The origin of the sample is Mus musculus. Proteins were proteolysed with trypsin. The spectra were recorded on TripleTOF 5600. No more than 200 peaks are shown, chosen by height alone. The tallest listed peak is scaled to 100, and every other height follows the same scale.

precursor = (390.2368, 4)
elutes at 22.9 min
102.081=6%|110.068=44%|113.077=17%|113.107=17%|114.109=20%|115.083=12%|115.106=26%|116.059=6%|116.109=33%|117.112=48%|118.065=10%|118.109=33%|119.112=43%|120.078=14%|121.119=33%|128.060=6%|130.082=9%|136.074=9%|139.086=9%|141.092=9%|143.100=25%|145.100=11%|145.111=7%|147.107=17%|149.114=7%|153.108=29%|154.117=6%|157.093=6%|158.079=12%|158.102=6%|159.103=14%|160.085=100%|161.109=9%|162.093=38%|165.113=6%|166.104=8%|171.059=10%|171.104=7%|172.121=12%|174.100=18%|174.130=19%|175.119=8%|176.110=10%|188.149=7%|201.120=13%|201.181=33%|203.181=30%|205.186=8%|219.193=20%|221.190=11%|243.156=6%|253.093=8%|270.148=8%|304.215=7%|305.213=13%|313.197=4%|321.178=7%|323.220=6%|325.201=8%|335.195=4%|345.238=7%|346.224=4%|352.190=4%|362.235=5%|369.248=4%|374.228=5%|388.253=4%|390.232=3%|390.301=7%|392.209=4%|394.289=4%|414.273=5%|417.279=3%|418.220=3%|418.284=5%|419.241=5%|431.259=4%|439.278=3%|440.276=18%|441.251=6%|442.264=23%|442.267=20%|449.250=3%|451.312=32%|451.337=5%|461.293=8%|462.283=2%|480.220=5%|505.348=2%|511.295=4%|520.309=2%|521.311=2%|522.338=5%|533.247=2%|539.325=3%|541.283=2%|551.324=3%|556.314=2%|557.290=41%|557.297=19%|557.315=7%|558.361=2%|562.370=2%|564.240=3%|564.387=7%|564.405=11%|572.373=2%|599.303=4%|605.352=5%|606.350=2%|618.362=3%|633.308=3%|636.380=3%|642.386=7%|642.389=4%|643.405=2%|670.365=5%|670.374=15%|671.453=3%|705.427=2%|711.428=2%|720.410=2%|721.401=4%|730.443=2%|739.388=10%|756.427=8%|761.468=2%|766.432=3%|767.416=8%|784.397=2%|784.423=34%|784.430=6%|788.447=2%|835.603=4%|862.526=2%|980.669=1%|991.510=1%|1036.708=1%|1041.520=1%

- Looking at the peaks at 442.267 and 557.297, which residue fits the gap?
  The two peaks differ by 115.030; this matches aspartate (D), residue mass 115.027.

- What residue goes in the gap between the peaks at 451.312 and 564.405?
  The difference is 113.093, which corresponds to leucine or isoleucine (L/I), residue mass 113.084.

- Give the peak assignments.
  - y1, 451.312
- y2, 564.405
- b1, 442.267
- b2, 557.297
- b3, 670.374
- b4, 784.423
- b5 2+, 441.251
- b2-H2O 2+, 270.148
- a1, 414.273
- a3, 642.386
- a4, 756.427
- immonium H, 110.068
- cleaved tag, 305.213
- reporter, 113.107
- reporter, 114.109
- reporter, 115.106
- reporter, 116.109
- reporter, 117.112
- reporter, 118.109
- reporter, 119.112
- reporter, 121.119

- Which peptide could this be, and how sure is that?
  (+304.21)-HDLNPLIK(+304.21)
Posterior probability: 90%